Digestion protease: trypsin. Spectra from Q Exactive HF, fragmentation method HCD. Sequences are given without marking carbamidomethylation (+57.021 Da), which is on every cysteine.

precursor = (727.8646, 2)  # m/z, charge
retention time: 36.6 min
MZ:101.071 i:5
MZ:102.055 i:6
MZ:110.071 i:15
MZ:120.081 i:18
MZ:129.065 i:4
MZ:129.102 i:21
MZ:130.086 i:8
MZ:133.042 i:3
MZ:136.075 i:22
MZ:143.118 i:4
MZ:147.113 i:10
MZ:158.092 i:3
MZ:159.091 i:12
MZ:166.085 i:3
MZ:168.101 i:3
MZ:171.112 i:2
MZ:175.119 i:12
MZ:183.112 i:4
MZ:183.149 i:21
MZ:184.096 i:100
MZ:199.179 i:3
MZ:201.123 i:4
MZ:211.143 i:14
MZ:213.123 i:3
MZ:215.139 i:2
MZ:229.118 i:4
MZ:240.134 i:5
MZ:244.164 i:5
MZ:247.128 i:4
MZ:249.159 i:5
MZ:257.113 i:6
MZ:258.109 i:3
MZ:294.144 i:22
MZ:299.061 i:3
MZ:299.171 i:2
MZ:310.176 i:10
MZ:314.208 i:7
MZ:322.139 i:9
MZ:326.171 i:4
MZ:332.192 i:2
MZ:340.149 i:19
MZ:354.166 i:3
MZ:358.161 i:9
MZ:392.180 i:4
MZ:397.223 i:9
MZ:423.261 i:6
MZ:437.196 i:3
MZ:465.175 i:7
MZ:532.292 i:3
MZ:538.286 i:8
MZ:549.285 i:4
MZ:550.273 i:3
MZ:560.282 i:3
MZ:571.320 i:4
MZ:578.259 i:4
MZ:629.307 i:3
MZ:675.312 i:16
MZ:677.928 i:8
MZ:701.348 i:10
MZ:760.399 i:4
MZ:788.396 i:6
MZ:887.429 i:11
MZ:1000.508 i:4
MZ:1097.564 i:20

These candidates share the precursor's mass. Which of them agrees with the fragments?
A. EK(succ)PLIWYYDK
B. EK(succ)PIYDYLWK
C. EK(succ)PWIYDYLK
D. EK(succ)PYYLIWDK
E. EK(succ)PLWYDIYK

Option E. Count the b and y ions that match: 6 for A, 6 for B, 8 for C, 5 for D and 10 for E.

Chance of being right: 99%
Peak labels: {"147.113": "y1+", "310.176": "y2+", "423.261": "y3+", "538.286": "y4+", "701.348": "y5+", "887.429": "y6+", "1000.508": "y7+", "1097.564": "y8+", "549.285": "y8++", "358.161": "b2+", "129.102": "y1-H2O+", "130.086": "y1-NH3+", "340.149": "b2-H2O+", "102.055": "a1+", "392.180": "int YDI", "397.223": "int PLW", "465.175": "int WYD", "560.282": "int PLWY", "578.259": "int LWYD", "675.312": "int PLWYD", "788.396": "int PLWYDI", "136.075": "imm(Y)", "159.091": "imm(W)"}